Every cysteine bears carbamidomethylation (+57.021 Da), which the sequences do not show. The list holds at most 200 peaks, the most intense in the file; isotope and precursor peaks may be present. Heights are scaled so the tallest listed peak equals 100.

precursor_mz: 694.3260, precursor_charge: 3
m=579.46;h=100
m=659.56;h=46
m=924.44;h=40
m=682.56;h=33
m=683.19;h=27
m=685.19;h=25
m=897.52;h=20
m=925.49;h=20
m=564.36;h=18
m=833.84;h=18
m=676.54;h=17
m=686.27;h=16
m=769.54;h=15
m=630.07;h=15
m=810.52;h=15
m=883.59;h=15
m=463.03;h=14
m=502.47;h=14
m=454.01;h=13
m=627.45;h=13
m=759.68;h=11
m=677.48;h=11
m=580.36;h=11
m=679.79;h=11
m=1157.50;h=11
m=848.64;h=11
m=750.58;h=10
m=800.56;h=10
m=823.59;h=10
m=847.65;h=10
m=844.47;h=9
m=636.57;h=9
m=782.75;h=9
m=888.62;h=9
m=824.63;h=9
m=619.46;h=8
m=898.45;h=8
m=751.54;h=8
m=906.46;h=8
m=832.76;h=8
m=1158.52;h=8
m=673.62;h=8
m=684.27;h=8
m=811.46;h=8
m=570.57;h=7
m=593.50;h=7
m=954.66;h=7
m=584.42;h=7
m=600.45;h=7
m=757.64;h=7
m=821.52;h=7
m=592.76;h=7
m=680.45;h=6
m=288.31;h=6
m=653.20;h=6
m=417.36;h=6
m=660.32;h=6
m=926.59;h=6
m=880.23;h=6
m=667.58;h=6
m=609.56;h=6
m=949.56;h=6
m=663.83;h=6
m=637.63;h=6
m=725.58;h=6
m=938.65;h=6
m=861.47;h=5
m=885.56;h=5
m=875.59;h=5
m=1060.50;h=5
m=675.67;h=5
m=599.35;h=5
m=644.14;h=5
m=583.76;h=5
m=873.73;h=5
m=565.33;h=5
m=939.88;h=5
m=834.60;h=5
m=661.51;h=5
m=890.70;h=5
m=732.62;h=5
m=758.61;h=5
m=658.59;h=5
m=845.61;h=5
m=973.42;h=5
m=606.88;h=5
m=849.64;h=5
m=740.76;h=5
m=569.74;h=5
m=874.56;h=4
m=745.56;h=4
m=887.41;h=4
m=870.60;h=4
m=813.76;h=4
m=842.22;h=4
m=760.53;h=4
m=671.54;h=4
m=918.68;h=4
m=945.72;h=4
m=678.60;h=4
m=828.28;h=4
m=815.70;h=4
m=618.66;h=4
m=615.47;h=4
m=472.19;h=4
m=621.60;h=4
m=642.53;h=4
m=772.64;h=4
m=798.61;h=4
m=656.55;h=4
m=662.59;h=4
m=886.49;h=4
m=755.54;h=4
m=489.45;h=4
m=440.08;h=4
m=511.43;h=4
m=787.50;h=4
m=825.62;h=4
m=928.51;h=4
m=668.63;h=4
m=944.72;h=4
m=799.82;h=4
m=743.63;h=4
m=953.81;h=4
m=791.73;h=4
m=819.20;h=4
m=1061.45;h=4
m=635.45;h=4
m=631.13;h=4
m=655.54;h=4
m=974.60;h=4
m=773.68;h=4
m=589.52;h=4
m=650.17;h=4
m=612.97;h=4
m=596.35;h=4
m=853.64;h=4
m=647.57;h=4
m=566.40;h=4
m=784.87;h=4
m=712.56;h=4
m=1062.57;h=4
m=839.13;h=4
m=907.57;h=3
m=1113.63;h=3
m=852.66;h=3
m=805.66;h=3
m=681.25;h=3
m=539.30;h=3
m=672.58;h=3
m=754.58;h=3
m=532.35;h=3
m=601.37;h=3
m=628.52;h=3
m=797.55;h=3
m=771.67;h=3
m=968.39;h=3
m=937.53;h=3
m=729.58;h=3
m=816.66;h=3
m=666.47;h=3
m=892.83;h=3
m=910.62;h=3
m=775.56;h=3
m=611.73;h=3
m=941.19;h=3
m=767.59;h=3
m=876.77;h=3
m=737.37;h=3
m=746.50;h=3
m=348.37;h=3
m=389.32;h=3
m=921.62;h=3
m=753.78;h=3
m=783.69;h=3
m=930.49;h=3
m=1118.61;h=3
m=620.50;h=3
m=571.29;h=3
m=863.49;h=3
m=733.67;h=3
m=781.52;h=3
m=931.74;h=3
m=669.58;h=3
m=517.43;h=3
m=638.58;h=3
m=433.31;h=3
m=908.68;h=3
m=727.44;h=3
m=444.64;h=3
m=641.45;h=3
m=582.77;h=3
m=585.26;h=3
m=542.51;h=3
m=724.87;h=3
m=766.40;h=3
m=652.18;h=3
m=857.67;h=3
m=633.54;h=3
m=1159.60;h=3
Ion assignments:
- 564.36: y4+
- 810.52: y6+
- 1060.50: y8+
- 1157.50: y9+
- 579.46: y9++
- 630.07: y10++
- 823.59: b7+
- 924.44: b8+
- 463.03: b8++
- 636.57: b11++
- 759.68: b13++
- 832.76: b14++
- 659.56: y16-H2O+++
- 906.46: b8-H2O+
- 454.01: b8-H2O++
- 502.47: b9-H2O++
- 627.45: b11-H2O++
- 750.58: b13-H2O++
- 888.62: b15-H2O++
- 897.52: y7+ or b15++
- 565.33: y4+ iso1
- 811.46: y6+ iso1
- 907.57: b8-H2O+ iso1
- 925.49: b8+ iso1
- 1061.45: y8+ iso1
- 1158.52: y9+ iso1
Peptide: SLLHEDQTPYSDMFELR 0.99
Mods: none | Molecular formula: C91H137N23O31S | Calculated mass: 2079.9572 Da | Explained intensity: 32% | Bond coverage: 6 of 16 | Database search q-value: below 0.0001 | Residues the ladder does not order: S1-Q7, Y10-S11, D12-M13, E15-R17

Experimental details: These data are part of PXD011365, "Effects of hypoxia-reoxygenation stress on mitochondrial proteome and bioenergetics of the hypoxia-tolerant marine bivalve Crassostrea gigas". This sample is of Magallana gigas origin. Protein digestion was performed with trypsin. The fragment scans are low resolution (about ±0.5 m/z).